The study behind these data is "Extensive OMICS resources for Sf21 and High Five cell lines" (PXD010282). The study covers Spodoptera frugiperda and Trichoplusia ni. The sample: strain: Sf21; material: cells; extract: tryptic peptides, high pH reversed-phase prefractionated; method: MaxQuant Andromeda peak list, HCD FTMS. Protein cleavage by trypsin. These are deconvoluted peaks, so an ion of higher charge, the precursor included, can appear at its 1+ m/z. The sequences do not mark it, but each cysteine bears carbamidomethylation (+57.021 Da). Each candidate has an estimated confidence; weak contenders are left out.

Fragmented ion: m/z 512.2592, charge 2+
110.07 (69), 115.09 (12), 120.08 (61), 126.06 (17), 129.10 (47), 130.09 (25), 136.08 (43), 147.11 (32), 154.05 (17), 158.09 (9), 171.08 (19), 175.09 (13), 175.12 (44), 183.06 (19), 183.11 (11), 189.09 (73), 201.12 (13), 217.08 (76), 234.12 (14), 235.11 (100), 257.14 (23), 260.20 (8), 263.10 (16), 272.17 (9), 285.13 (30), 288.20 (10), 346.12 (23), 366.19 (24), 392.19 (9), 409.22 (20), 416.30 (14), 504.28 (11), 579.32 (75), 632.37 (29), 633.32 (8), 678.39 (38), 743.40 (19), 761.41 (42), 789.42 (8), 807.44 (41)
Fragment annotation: 175.12 is y1 | 409.22 is y3 | 579.32 is y5 | 678.39 is y6 | 807.44 is y7 | 217.08 is b2 | 346.12 is b3 | 158.09 is y1-NH3 | 392.19 is y3-NH3 | 789.42 is y7-H2O | 189.09 is a2 | 136.08 is imm. Y
Match: SEEVGLYAR
Probability correct: 0.99
Modifications: none | Formula: C44H70N12O16 | Calculated mass: 1022.5033 Da | Error: +0.6 ppm | Share of listed intensity explained: 39% | Backbone bonds with an ion: 5 of 8 | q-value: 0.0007 | Precursor neutral mass: 1022.504 Da